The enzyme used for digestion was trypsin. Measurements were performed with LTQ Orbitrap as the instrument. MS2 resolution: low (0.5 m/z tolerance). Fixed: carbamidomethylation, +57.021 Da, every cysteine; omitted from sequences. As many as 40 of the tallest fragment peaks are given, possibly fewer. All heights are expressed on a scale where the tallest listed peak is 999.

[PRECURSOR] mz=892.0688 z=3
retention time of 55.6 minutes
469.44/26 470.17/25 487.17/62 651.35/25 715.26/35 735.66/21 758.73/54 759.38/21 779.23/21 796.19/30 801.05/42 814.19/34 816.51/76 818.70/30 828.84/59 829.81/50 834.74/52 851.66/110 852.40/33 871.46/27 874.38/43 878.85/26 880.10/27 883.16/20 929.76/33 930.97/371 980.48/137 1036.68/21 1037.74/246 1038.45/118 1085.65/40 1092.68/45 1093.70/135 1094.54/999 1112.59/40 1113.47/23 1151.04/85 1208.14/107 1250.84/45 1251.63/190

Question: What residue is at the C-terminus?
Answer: Residue: arginine (R).

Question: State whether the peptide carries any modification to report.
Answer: Yes. To report: a heavy SILAC label on R24.

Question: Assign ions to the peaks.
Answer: y10^2 (651.35), y12^2 +SQ (758.73), y13^2 +D (816.51), y14^2 +A (851.66), y16^2 +SA (930.97), y17^2 +V (980.48), y18^2 +D (1037.74), y19^2 +I (1094.54), y20^2 +I (1151.04), y21^2 +N (1208.14), y22^2 +S (1251.63), b5 (487.17), b8 +IDV (814.19), b5-NH3 (470.17)

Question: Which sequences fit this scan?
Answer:
1) TASNIIDVSAADSQGMEQHEYMDR(+6.02)	near certain